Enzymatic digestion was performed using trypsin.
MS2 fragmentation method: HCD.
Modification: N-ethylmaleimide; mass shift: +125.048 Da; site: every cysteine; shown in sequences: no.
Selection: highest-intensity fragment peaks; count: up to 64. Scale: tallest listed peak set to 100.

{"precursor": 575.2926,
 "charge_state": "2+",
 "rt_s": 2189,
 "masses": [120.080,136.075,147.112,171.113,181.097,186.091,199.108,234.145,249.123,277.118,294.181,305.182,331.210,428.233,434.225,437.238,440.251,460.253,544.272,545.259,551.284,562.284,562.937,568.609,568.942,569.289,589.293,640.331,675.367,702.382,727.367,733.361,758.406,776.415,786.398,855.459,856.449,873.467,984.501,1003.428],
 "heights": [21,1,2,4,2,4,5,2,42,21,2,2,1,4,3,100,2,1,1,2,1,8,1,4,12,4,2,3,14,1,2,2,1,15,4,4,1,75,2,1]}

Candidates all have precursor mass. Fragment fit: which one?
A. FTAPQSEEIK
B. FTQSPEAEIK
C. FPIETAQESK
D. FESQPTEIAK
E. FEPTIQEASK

Which one? E, FEPTIQEASK. b and y ions with a match: 3 for A, 2 for B, 3 for C, 4 for D and 10 for E.

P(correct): 99%
Peaks accounted for:
m/z 437.238: y8++
m/z 873.467: y8
m/z 249.123: a2
m/z 277.118: b2
m/z 120.080: Imm-F
m/z 776.415: y7
m/z 675.367: y6
m/z 562.284: y5
m/z 199.108: internal PT
m/z 171.113: internal PT-CO
m/z 428.233: y8-H2O++
m/z 569.289: internal PTIQE
m/z 855.459: y8-H2O
m/z 640.331: internal PTIQEA
m/z 434.225: y4
m/z 984.501: y9-H2O
m/z 545.259: y5-NH3
m/z 234.145: y2
m/z 305.182: y3
m/z 181.097: internal PT-H2O
m/z 440.251: internal PTIQ
m/z 147.112: y1
m/z 856.449: y8-NH3
m/z 758.406: y7-H2O
m/z 544.272: y5-H2O
Likely also present: QEERPSYELEEGVR/3 at m/z 574.28, with y3 331.210, y4 460.253, y5 589.293, y6 702.382